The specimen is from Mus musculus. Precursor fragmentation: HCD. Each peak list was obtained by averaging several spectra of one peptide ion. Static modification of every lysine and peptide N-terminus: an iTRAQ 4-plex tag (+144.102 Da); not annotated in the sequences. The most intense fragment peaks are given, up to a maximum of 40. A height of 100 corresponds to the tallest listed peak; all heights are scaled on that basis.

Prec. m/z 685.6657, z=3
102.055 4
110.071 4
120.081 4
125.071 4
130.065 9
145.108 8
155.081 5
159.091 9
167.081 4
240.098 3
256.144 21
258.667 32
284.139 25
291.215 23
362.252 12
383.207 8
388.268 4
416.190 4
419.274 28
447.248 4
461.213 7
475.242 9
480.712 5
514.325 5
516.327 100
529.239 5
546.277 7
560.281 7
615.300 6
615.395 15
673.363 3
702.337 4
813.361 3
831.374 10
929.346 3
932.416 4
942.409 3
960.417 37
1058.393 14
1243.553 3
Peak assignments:
291.215: y1 +K
362.252: y2 +A
419.274: y3 +G
516.327: y4 +P
258.667: y4++
615.395: y5 +V
475.242: b3 +GSW
546.277: b4 +A
929.346: b7 +S(+79.97)SE
1058.393: b8 +E
615.300: b5-H3PO4
702.337: b6-H3PO4
831.374: b7-H3PO4
960.417: b8-H3PO4
1243.553: b10-H3PO4
447.248: a3
155.081: int PG
256.144: int PW-CO
284.139: int PW
383.207: int PWV
102.055: imm(E)
159.091: imm(W)
145.108: whole tag
Plausible peptides: {"GSWAS(+79.97)SEEPWVVPGAK": "leaning", "GSWASS(+79.97)EEPWVVPGAK": "doubtful"}
Localization is not certain.